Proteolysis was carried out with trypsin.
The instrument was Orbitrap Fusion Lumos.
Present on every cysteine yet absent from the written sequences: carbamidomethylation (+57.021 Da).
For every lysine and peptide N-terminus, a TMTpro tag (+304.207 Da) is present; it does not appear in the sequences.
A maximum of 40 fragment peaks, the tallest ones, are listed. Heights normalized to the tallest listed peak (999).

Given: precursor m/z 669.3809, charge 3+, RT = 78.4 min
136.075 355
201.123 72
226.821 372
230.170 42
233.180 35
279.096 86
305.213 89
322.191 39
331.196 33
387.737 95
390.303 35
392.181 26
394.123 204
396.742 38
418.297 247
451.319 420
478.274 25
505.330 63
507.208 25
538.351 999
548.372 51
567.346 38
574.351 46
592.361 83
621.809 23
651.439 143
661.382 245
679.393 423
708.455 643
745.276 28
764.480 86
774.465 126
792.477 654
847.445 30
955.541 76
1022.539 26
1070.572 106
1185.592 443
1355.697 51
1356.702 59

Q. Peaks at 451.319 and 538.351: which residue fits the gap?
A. The match is serine (S): gap 87.032, residue mass 87.032.

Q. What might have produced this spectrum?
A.
  ISSSLYDDIGISK	near certain, 99%

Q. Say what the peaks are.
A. 136.08 [imm. Y], 201.12 [int. SL], 279.10 [int. YD], 305.21 [tag ion], 390.30 [a1], 392.18 [int. LYD], 394.12 [int. YDD], 418.30 [b1], 451.32 [y1], 505.33 [b2], 507.21 [int. LYDD], 538.35 [y2], 574.35 [b3-18], 592.36 [b3], 651.44 [y3], 661.38 [b4-18], 679.39 [b4], 708.46 [y4], 764.48 [a5], 774.47 [b5-18], 792.48 [b5], 955.54 [b6], 1070.57 [b7], 1185.59 [b8], 1355.70 [b10], 1356.70 [b10 iso1]

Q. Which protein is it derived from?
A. Two-component system sensor histidine kinase/response regulator, hybrid ('one-component system') (afsQ, Q6MHL4), residues 171 to 183.

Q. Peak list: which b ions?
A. b1, b2, b3, b4, b5, b6, b7, b8 and b10.